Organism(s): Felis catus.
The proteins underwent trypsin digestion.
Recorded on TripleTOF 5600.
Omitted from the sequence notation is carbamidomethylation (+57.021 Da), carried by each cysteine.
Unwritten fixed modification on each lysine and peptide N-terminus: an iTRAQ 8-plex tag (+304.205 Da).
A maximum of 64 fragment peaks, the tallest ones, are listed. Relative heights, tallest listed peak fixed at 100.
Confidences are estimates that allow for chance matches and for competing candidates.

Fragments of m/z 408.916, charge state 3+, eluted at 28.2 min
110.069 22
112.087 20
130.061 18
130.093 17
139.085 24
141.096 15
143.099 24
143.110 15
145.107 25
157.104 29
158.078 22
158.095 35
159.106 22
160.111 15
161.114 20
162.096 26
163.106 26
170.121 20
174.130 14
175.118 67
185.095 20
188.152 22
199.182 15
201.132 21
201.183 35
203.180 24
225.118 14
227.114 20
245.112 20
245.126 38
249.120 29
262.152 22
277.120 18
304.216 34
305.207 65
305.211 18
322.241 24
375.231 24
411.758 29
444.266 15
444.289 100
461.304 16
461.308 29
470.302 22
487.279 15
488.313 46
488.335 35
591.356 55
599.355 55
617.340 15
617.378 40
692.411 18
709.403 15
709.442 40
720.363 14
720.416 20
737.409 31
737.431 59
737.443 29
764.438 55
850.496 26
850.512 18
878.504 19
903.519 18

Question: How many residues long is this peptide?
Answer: Length: 7 residues.

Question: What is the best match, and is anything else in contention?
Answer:
* RFELLSR | 0.98

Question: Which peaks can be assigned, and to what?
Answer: 175.12 is y1, 262.15 is y2, 375.23 is y3, 488.31 is y4, 764.44 is y6, 461.31 is b1, 737.43 is b3, 850.51 is b4, 158.10 is y1-NH3, 245.13 is y2-NH3, 470.30 is y4-H2O, 599.36 is y5-H2O, 591.36 is b2-NH3, 709.44 is a3, 112.09 is immonium R-NH3, 305.21 is cleaved tag

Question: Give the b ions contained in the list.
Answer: b1, b3 and b4.